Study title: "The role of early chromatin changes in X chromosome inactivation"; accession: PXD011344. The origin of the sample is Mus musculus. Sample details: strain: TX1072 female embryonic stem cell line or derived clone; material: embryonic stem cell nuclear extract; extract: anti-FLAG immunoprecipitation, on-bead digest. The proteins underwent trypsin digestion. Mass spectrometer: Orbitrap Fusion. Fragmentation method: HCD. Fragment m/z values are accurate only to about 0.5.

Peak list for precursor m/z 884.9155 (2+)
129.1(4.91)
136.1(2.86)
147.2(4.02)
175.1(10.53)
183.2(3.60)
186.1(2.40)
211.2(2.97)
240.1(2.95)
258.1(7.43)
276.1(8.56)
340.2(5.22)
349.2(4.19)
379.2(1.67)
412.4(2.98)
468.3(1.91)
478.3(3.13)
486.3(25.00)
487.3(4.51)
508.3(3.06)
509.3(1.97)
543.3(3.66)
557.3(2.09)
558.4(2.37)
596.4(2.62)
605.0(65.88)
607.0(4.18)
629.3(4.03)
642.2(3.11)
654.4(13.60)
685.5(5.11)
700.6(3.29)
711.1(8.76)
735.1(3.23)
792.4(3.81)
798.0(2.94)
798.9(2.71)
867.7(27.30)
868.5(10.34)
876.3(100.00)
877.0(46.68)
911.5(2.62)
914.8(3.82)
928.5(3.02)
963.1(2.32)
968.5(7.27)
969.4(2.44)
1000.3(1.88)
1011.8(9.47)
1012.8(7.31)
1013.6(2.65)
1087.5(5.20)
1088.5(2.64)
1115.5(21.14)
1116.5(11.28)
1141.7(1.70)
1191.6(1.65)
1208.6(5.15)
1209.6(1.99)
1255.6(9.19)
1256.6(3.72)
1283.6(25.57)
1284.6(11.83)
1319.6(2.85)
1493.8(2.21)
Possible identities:
1. QGYPDHMVFSEFRR, very strong
Chemical formula: C79H113N23O22S
Mass error: +0.7 ppm
Share of listed intensity explained: 39%
Bonds covered: 6 of 13
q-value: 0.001
Species: Mus musculus
Precursor neutral mass: 1767.816 Da
Order not fixed by the main ion series: Q1-G2, P4-D5, H6-V8, F9-E11, F12-R13
Interpreted peaks: 175.1 = y1, 478.3 = y3, 1208.6 = y9, 605.0 = y9++, 711.1 = y11++, 792.4 = y12++, 186.1 = b2, 349.2 = b3, 928.5 = b8, 1191.6 = y9-NH3, 543.3 = b5-H2O, 911.5 = b8-NH3, 876.3 = precursor-H2O++, 136.1 = imm Y, 1209.6 = y9 M+1